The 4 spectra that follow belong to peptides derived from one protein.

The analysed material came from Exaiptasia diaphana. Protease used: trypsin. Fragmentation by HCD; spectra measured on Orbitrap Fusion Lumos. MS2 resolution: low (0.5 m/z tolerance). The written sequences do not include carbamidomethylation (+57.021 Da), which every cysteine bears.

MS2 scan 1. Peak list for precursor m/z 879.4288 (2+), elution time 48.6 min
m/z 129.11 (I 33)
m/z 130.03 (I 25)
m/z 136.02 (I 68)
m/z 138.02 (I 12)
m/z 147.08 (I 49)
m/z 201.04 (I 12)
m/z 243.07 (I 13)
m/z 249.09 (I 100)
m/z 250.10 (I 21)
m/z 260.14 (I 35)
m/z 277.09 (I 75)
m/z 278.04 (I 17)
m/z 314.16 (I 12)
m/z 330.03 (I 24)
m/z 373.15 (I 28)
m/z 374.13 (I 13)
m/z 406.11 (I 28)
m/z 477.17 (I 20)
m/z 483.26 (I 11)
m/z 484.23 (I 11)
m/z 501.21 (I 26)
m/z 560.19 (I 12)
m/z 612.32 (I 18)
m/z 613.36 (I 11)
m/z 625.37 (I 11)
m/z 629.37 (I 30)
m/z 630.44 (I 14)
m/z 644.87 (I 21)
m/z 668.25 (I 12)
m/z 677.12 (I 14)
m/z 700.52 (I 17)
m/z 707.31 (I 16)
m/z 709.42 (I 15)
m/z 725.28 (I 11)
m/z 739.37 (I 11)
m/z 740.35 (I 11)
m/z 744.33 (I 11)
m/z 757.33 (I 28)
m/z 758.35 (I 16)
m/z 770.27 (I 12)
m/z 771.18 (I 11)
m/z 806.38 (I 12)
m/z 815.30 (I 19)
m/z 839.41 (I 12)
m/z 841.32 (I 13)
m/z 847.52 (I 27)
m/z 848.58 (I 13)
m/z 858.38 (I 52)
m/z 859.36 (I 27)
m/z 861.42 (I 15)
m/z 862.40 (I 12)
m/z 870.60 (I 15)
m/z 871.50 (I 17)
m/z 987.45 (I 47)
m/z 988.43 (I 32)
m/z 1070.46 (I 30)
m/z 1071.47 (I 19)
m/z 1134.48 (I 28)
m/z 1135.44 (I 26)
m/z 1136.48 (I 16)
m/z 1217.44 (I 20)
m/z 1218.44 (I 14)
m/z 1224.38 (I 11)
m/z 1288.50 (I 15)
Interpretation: YLEAM(ox)M(ox)ETQQQLIK
Est. probability: 99%
Runners-up: none close
Peak assignments:
249.09	a2
277.09	b2
858.38	y7
147.08	y1
987.45	y8
260.14	y2
129.11	y1-H2O
988.43	y8 isotope
629.37	y5
757.33	y6
406.11	b3
373.15	y3
1134.48	y9
859.36	y7 isotope
501.21	y4
477.17	b4
612.32	y5-NH3
758.35	y6 isotope
870.60	p-H2O++
630.44	y5 isotope
243.07	y2-NH3
740.35	y6-NH3
483.26	y4-H2O
739.37	y6-H2O
771.18	b6

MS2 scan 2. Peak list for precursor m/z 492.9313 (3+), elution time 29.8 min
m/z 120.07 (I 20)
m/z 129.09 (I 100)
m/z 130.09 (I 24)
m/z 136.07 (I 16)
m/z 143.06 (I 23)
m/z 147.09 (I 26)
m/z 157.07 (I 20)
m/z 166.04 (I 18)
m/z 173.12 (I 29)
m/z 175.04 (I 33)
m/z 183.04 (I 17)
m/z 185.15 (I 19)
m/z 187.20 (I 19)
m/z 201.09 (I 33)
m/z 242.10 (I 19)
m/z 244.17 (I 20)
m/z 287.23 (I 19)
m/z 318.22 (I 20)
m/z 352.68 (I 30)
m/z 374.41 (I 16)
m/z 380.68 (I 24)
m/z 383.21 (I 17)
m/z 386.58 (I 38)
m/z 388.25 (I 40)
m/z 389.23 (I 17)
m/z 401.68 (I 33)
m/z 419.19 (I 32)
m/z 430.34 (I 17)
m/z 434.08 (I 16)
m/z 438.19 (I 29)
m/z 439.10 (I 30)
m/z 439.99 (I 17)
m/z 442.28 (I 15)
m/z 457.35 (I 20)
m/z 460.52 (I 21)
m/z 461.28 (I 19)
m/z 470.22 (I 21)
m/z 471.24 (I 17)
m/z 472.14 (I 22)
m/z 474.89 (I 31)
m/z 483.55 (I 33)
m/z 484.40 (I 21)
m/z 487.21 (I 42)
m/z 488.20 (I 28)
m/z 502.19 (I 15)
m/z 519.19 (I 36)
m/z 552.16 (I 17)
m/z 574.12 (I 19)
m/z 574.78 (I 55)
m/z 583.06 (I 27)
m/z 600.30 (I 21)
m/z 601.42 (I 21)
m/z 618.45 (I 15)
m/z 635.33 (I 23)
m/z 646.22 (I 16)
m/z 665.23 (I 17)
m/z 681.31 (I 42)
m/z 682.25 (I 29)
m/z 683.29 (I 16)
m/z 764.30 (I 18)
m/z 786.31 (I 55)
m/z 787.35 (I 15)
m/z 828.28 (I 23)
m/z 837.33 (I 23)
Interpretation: LHHNVEM(ox)LVVNR
Est. probability: 99%
Runners-up: none close
Peak assignments:
388.25	y3
175.04	y1
439.10	b7++ or y7++
601.42	b5
600.30	y5
470.22	y4-NH3
157.07	y1-H2O
374.41	y6++
502.19	b4

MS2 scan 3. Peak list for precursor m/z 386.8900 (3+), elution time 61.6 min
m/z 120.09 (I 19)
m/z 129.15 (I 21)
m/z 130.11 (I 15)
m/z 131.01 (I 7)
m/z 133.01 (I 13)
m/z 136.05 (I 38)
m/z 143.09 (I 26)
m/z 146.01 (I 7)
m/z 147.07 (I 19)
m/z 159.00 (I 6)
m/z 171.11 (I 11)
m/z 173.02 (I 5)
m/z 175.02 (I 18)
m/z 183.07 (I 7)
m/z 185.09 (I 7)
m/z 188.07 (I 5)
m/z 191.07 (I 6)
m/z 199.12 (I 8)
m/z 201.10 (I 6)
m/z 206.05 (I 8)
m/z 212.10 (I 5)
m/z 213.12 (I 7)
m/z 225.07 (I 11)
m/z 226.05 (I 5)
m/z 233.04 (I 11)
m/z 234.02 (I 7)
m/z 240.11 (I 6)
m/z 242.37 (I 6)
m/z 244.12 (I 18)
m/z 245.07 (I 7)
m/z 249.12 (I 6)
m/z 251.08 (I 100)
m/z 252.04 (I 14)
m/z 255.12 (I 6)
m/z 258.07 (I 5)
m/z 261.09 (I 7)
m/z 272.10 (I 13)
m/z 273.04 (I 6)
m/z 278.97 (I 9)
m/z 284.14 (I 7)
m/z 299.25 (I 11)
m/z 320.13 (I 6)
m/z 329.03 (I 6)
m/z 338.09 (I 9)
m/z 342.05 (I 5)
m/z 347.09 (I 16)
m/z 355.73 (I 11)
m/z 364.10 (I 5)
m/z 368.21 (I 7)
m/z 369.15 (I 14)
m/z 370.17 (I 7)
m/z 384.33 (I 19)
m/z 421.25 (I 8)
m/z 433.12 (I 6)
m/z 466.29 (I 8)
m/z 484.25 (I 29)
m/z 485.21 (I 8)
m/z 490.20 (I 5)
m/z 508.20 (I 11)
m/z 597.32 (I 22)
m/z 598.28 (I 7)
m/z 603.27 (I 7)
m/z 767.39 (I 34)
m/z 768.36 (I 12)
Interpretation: DYIGLIHSIK
Est. probability: 99%
Runners-up: none close
Peak assignments:
251.08	a2
136.05	imm. Y
767.39	y7
484.25	y4
597.32	y5
129.15	y1-H2O
384.33	y7++
147.07	y1
347.09	y3
768.36	y7 isotope
299.25	y5++
355.73	y6++
278.97	b2
338.09	b6++
485.21	y4 isotope
261.09	b2-H2O
598.28	y5 isotope
364.10	a3

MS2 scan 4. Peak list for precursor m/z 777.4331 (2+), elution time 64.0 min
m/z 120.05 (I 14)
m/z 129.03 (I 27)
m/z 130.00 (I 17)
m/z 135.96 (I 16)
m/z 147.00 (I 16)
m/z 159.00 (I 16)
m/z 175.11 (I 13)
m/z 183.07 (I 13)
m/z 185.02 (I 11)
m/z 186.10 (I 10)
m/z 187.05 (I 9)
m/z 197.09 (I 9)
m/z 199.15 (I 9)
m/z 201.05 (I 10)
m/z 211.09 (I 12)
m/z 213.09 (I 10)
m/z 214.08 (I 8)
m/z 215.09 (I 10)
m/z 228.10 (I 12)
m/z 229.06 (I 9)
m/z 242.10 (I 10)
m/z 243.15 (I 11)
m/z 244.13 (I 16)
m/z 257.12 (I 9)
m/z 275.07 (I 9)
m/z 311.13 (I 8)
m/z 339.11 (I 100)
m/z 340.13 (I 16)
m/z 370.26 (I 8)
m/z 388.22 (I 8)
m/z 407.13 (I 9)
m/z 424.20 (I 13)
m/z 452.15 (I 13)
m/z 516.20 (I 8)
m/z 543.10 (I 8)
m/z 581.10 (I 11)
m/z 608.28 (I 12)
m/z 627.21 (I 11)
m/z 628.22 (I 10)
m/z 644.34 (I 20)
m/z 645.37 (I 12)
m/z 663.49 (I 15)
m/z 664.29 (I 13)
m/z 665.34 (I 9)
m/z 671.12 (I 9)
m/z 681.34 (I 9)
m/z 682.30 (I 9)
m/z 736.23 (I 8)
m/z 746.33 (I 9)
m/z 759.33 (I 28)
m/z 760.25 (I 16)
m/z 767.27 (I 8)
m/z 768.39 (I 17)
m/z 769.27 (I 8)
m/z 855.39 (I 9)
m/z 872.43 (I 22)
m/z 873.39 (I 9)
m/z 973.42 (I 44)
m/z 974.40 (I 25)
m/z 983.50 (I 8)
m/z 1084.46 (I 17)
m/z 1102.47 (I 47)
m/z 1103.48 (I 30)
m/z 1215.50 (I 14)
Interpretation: (pyro)-QVQIETLDQQLKK
Est. probability: 99%
Runners-up: none close
Peak assignments:
339.11	b3
1102.47	y9
973.42	y8
1103.48	y9 isotope
759.33	y6
129.03	y1-H2O
974.40	y8 isotope
872.43	y7
644.34	y5
1084.46	y9-H2O
768.39	p-H2O++
760.25	y6 isotope
147.00	y1
1215.50	y10
424.20	a4
183.07	a2
452.15	b4
608.28	y10++
211.09	b2
581.10	b5
873.39	y7 isotope
682.30	b6
275.07	y2
257.12	y2-H2O
855.39	y7-NH3
370.26	y3-H2O
311.13	a3
516.20	y4
388.22	y3

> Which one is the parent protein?
Sorting nexin-2 (A0A913Y7U5).

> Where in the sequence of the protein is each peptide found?
QVQIETLDQQLKK (270-282), LHHNVEMLVVNR (283-294), DYIGLIHSIK (355-364), YLEAMMETQQQLIK (453-466).

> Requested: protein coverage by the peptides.
49 out of 479 residues (10%).